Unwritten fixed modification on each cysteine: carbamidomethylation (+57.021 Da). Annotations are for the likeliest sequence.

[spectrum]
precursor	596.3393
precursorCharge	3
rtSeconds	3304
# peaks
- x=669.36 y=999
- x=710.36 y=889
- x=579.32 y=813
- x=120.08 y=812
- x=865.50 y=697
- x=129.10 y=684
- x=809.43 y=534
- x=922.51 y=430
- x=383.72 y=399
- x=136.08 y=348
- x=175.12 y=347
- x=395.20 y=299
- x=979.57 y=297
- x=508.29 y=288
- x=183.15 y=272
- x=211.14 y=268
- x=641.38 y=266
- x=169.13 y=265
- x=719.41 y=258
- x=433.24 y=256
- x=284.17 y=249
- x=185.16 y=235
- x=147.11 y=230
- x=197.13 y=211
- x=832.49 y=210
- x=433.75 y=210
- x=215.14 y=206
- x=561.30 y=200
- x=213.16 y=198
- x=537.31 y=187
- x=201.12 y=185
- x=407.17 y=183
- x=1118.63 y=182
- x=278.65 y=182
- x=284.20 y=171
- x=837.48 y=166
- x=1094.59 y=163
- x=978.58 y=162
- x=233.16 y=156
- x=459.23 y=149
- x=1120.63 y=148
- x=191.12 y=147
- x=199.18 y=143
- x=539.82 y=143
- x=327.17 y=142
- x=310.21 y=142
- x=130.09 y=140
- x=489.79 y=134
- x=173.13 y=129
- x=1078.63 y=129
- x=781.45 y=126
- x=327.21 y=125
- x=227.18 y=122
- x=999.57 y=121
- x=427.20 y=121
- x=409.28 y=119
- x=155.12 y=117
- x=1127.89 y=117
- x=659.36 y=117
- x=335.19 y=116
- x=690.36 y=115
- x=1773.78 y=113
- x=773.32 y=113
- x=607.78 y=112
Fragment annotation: {"136.08": "Y immonium", "169.13": "internal-PV-CO", "175.12": "y1+", "183.15": "internal-PL-CO", "185.16": "internal-VL-CO", "197.13": "internal-PV", "211.14": "internal-PL", "213.16": "internal-VL", "278.65": "b6++", "310.21": "internal-LPV", "335.19": "b7++", "383.72": "b8++", "395.20": "y3+", "409.28": "internal-PVLV", "433.24": "b9++", "459.23": "b5+", "489.79": "b10++", "508.29": "y4+", "579.32": "y5+", "669.36": "b7+", "710.36": "y6+", "809.43": "y7+", "865.50": "b9+", "922.51": "y8+", "978.58": "b10+", "1118.63": "y10+"}
Top candidate: SRSGAPLPVLVMALYGR (0.99)
Mods: none
Elemental formula: C80H135N23O21S
Monoisotopic mass: 1785.9924 Da
Matched intensity: 55%
Bonds covered: 11 of 16
Observed mass: 1785.996 Da
Stretches of unproven order: S1-A5, Y15-G16

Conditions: The sample: run type: standard. The data were collected using HCD fragmentation. Sample: chemically synthesised peptides.